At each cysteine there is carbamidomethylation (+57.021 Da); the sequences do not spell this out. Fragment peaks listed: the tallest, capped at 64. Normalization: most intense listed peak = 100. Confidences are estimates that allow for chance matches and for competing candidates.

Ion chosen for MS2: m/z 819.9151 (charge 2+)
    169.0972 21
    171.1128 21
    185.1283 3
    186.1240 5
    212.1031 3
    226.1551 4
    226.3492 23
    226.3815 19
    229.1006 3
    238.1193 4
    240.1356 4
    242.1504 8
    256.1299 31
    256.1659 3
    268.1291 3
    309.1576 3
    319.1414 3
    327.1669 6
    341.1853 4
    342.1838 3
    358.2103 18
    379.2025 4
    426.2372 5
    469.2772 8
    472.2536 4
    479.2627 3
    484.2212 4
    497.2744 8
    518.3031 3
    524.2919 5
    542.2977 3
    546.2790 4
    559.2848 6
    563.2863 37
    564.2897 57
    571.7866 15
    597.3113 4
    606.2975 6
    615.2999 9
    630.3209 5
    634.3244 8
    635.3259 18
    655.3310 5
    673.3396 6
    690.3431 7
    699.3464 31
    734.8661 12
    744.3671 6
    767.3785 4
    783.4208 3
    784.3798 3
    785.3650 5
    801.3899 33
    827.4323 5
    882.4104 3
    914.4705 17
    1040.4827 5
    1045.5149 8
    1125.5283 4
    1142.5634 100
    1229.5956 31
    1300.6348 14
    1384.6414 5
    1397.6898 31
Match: GIAPASPMLGNASNPNK
Estimated confidence: confident
Not ruled out: none
Modified residues: none
Monoisotopic mass: 1637.8195 Da
Mass error: -2.4 ppm
Share of listed intensity explained: 66%
Protein: MAP/microtubule affinity-regulating kinase 3 (MARK3, P27448)
Protein positions: 464-480
Taxon: Homo sapiens
Residues whose order the peaks leave open: G1-I2, P15-K17
Matched peaks:
y11	1142.5634
y8	801.3899
internal PAS	256.1299
y12	1229.5956
y14	1397.6898
y14++	699.3464
internal AP	169.0972
b2	171.1128
y3	358.2103
y9	914.4705
y11++	571.7866
y13	1300.6348
y15++	734.8661
y12++	615.2999
b3	242.1504
y10	1045.5149
a6	469.2772
b6	497.2744
y14-H2O++	690.3431
internal APAS	327.1669
y5	559.2848
y7	744.3671
y12-H2O++	606.2975
y6	630.3209
internal APA	240.1356
y3-NH3	341.1853
y11-NH3	1125.5283
y4	472.2536
internal PASPML	597.3113
internal PAS-H2O	238.1193
internal PASPM	484.2212
internal IA	185.1283
b6-H2O	479.2627
internal NP	212.1031
internal PM	229.1006
internal PML	342.1838

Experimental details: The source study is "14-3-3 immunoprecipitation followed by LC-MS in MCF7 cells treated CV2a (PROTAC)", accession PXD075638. Source organism: Homo sapiens. Recorded for this sample: strain: MCF7; material: cells; extract: pan-14-3-3 immunoprecipitation. The digestion used trypsin. Recorded with HCD fragmentation (instrument: Orbitrap Exploris 480).